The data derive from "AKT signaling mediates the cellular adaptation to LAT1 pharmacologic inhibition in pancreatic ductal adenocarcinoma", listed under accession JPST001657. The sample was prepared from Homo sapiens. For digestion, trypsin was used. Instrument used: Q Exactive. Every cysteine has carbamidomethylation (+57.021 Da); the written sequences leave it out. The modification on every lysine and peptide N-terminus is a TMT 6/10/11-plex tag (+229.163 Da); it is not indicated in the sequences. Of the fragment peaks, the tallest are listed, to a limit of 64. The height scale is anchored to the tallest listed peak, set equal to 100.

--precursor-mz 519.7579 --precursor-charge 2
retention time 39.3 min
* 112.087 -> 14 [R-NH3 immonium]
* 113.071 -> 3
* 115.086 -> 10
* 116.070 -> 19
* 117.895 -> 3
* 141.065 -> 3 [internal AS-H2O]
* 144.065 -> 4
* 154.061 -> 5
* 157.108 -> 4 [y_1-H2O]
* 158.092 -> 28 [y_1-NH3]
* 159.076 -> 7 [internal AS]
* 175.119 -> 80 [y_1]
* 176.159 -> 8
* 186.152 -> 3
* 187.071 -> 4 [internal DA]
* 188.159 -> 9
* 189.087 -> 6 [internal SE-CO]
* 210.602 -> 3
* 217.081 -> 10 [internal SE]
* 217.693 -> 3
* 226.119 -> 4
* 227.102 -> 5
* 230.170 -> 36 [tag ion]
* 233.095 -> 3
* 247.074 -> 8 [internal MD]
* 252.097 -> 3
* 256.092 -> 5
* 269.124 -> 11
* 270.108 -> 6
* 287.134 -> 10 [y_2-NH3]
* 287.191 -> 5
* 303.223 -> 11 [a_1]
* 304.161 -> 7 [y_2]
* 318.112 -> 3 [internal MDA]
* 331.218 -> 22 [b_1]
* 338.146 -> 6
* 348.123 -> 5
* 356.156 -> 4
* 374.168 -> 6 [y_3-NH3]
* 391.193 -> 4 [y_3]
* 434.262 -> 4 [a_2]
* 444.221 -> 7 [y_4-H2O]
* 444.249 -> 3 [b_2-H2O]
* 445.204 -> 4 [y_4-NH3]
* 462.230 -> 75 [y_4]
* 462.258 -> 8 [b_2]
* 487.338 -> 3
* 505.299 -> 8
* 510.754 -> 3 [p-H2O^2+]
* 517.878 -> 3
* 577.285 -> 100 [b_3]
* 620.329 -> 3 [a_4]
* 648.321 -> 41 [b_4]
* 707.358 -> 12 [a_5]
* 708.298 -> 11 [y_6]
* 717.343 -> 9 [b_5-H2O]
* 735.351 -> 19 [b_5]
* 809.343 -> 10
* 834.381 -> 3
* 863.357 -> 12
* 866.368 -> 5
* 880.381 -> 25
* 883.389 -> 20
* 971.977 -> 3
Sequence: TMDASER
Estimated confidence: 99%
Next best: none close
Formula: C38[13C]4H72N11[15N]O16S
Precursor mass error: -0.2 ppm
Cleavages seen: 6 of 6
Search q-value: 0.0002
Protein's organism: Homo sapiens